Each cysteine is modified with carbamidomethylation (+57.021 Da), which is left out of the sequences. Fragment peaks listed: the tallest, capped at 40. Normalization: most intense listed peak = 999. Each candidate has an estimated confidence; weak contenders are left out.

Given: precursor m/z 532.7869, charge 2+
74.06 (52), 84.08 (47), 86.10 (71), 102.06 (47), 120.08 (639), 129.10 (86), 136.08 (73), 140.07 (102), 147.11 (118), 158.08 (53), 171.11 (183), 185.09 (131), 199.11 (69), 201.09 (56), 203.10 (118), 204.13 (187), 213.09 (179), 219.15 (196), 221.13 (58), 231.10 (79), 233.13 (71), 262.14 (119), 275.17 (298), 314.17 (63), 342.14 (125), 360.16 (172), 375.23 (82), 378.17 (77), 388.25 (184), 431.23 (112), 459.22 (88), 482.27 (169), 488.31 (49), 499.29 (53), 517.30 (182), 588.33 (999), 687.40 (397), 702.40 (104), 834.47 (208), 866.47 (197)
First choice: ETFVAEIAGK
Estimated confidence: secure
Other contenders: -
Mods: none
Elemental formula: C48H77N11O16
Error: +4.0 ppm
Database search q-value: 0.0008
Protein: Malate dehydrogenase (SMACR_07106, A0A8S8ZPP0)
Location: 156-165
Organism: Sordaria macrospora
Observed mass: 1063.559 Da
Residues the ladder does not order: E1-T2
Peak identities: 74.06 is Imm-T; 84.08 is Imm-K-NH3; 86.10 is Imm-L/I; 102.06 is a1+; 120.08 is Imm-F; 129.10 is y1-H2O+; 147.11 is y1+; 171.11 is int. VA; 201.09 is int. AE; 203.10 is a2+; 204.13 is y2+; 213.09 is b2-H2O+; 231.10 is b2+; 275.17 is y3+; 314.17 is int. AEI; 360.16 is b3-H2O+; 378.17 is b3+; 388.25 is y4+; 459.22 is b4-H2O+; 499.29 is y5-H2O+; 517.30 is y5+; 588.33 is y6+; 687.40 is y7+; 834.47 is y8+

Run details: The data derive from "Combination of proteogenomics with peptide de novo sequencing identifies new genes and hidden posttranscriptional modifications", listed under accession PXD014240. The sample originates from Sordaria macrospora. Conditions of this sample: strain: R19027 (wild type); genotype: wild type; genome: PRJNA391581; material: mycelium; time: 7 days; medium: BMM liquid medium; method: trypsin digestion, pH 8. Protease for the digest: trypsin.